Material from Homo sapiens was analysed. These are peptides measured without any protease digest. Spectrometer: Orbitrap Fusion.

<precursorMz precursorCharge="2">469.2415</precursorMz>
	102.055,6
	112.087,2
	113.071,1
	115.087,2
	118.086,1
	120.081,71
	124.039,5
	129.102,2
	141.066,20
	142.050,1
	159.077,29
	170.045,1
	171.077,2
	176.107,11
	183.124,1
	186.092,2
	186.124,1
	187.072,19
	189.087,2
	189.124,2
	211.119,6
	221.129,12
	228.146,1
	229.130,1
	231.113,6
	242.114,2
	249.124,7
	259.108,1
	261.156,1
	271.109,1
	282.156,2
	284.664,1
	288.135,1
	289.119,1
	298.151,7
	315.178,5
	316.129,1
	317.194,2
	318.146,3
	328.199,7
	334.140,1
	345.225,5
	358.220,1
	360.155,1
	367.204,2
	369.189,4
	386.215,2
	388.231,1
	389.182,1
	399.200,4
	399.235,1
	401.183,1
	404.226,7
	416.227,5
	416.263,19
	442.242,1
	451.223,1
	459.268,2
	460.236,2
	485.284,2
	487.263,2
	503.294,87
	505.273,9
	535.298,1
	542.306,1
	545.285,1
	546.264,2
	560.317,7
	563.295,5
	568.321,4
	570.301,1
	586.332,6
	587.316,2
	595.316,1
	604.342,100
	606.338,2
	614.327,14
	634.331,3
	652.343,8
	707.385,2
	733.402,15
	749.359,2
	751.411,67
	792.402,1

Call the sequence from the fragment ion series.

The precursor is at m/z 469.2415, its charge is 2+, and its neutral mass is 936.468 Da.

With water plus a proton (19.018) as the starting point, the y ladder from the C-terminus reads:
y1 118.086: +99.068 = V
y2 189.124: +71.038 = A
y3 345.225: +156.101 = R
y4 416.263: +71.038 = A
y5 503.294: +87.031 = S
y6 604.342: +101.048 = T
y7 751.411: +147.069 = F
The last y ion falls 186.06 short of MH+, which corresponds to possibly W, or A + D, or E + G (order not shown)

Series: b; read from: N-terminus; start: a proton (1.007):
b? 187.072: +186.065 = possibly W, or A + D, or E + G (order not shown)
b? 334.140: +147.068 = F
b? 749.359: +415.219 = a gap of unknown composition
MH+ less water exceeds the last b ion by 170.11, corresponding to possibly A + V, or G + L/I (order not shown)

The steps fix [gap 186.065]FTSARAV, where a mass stands for residues that they leave open.

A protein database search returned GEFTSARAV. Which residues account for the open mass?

- GE: calculated 186.064, observed 186.065
Peptide mass: 936.466 Da (calculated).

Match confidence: high, 99%
Fragment matches:
mz,ion
604.342,y6
503.294,y5
120.081,imm F
751.411,y7
159.077,a2
416.263,y4
187.072,b2
733.402,y7-H2O
221.129,internal FT-CO
249.124,internal FT
328.199,y3-NH3
586.332,y6-H2O
102.055,imm E
231.113,internal FT-H2O
416.227,internal TSAR
345.225,y3
315.178,internal SAR
171.077,internal TS-H2O
485.284,y5-H2O
189.124,y2
749.359,b7
587.316,y6-NH3
189.087,internal TS
367.204,y7-H2O++
460.236,parent-H2O++
386.215,internal SARA
112.087,imm R-NH3
118.086,y1
334.140,b3
399.235,y4-NH3
228.146,internal AR
316.129,b3-H2O